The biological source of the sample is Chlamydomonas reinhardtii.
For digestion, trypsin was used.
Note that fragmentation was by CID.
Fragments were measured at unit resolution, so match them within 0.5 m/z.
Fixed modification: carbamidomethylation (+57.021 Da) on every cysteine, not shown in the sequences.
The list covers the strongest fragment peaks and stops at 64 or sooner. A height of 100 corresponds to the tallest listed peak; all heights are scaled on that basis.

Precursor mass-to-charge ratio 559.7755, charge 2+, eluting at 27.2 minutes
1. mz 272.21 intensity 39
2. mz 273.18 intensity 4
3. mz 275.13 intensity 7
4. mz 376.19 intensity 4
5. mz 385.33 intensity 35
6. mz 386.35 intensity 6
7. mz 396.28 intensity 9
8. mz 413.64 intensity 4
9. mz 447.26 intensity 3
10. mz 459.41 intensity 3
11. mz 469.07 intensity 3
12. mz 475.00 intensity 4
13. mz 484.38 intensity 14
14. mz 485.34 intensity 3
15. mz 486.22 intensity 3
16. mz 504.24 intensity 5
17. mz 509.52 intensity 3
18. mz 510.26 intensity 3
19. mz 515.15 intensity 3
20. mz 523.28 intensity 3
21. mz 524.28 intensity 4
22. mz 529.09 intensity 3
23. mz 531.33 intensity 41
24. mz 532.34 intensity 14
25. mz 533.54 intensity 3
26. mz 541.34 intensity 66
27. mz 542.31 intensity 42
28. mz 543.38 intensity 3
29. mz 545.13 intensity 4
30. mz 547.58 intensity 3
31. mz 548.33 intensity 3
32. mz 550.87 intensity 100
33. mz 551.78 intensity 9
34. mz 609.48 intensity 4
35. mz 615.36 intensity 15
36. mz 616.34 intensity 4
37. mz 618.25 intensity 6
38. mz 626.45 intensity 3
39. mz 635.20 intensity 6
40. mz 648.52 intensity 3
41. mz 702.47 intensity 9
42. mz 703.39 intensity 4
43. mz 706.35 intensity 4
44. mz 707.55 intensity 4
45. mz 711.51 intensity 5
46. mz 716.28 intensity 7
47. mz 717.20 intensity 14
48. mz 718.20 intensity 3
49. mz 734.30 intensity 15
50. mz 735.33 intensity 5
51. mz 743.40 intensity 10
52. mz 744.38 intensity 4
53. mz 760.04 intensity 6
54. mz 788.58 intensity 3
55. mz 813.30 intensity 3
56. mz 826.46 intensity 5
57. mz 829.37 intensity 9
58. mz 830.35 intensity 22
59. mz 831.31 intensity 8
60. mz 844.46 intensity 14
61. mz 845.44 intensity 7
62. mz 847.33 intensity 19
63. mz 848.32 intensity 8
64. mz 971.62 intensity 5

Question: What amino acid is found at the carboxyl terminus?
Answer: Arginine, symbol R.

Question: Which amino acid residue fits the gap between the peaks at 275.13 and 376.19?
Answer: With a residue mass of 101.05, threonine (T) matches the gap of 101.06.

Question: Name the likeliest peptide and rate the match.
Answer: CNTQMVIPR, 0.99

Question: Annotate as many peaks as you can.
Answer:
550.87 prec-H2O++
272.21 y2+
385.33 y3+
830.35 b7-NH3+
847.33 b7+
615.36 y5+
734.30 b6+
484.38 y4+
844.46 y7+
717.20 b6-NH3+
743.40 y6+
829.37 b7-H2O+
848.32 b7+ isotope
831.31 b7-NH3+ isotope
716.28 b6-H2O+
845.44 y7+ isotope
275.13 b2+
618.25 b5-NH3+
386.35 y3+ isotope
635.20 b5+
735.33 b6+ isotope
504.24 b4+
826.46 y7-H2O+
376.19 b3+
616.34 y5+ isotope
744.38 y6+ isotope
718.20 b6-NH3+ isotope
486.22 b4-H2O+
485.34 y4+ isotope